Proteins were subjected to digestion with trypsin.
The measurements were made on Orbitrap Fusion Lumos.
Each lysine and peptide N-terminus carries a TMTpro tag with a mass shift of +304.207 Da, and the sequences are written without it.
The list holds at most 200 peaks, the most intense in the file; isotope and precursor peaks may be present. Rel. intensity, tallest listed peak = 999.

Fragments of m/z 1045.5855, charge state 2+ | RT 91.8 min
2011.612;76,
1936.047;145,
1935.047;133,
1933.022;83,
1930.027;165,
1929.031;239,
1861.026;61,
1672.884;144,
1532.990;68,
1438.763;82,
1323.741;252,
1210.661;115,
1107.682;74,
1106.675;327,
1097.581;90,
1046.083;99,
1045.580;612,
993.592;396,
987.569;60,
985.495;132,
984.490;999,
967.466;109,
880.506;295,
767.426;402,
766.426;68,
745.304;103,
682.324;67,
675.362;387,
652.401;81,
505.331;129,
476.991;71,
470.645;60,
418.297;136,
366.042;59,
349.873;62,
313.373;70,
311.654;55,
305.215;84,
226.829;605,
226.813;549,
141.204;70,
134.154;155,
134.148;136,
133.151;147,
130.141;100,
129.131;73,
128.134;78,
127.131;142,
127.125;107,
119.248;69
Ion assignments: 675.36 y6+; 984.49 y9+; 1097.58 y10+; 1210.66 y11+; 1323.74 y12+; 1438.76 y13+; 1672.88 y15+; 418.30 b1+; 505.33 b2+; 652.40 b3+; 767.43 b4+; 880.51 b5+; 993.59 b6+; 1106.68 b7+; 967.47 y9-NH3+; 1045.58 parent++; 682.32 int PPDQIM; 305.22 tag ion; 127.13 tag reporter; 127.13 tag reporter; 128.13 tag reporter; 129.13 tag reporter; 130.14 tag reporter; 133.15 tag reporter; 134.15 tag reporter; 134.15 tag reporter; 985.50 y9+ isotope; 1046.08 parent++ isotope; 1107.68 b7+ isotope
Plausible peptides:
- LSFDILIPPDQIMGAR, 99%
PTMs: only the fixed ones
Molecular formula: C89[13C]7H157N21[15N]2O26S
Calculated mass: 2089.1566 Da
Mass error: -0.1 ppm
Explained intensity: 67%
Cleavages seen: 8 of 15
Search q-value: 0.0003
Measured neutral mass: 2089.156 Da
Residues whose order the peaks leave open: P8-D10, Q11-R16